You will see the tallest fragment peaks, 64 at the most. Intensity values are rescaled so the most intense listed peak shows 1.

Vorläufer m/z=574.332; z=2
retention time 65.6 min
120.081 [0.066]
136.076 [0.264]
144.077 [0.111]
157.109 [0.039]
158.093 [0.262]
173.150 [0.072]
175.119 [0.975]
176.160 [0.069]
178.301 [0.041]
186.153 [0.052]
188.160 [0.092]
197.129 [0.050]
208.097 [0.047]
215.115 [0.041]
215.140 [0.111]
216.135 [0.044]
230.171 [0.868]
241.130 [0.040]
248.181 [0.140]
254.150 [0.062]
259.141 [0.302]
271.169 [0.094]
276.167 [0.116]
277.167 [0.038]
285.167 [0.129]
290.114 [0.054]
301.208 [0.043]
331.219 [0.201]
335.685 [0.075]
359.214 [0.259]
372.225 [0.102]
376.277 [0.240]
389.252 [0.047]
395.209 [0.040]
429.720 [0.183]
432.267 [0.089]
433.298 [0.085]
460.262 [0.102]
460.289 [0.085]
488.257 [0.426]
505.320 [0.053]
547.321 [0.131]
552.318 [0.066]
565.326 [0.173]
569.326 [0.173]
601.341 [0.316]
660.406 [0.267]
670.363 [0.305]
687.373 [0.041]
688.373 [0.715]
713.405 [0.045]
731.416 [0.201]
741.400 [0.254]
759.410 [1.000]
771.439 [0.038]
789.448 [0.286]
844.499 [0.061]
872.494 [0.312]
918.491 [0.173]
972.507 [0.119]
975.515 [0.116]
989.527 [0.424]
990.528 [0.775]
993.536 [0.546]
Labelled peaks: y1 at 175.119; y2 at 276.167; y3 at 389.252; y4 at 460.289; y5 at 547.321; y6 at 660.406; y7 at 789.448; b1 at 359.214; b2 at 488.257; b3 at 601.341; b4 at 688.373; b5 at 759.410; b6 at 872.494; y1-H2O at 157.109; y1-NH3 at 158.093; y2-NH3 at 259.141; y3-NH3 at 372.225; y7-H2O at 771.439; b4-H2O at 670.363; b5-H2O at 741.400; a1 at 331.219; a2 at 460.262; a5 at 731.416; a6 at 844.499; p-H2O++ at 565.326; int LT-H2O at 197.129; int LT at 215.140; cleaved tag at 230.171
Suggested sequence: [TMT6plex]-EELSALTR
P(correct): 99%
PTMs: a TMT 6/10/11-plex tag on the N-terminus
Theoretical neutral mass: 1146.6447 Da
Cleavages seen: 7 of 7
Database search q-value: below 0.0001
Precursor neutral mass: 1146.649 Da
Stretches of unproven order: none

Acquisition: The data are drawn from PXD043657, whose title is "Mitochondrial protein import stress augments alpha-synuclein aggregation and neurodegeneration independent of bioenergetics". Origin (species): Mus musculus. Sample details: material: spinal cord, Triton X-100 insoluble fraction; extract: 0.5% Triton X-100 insoluble fraction. The protease here was trypsin. Measurements were performed with Orbitrap Fusion Lumos as the instrument.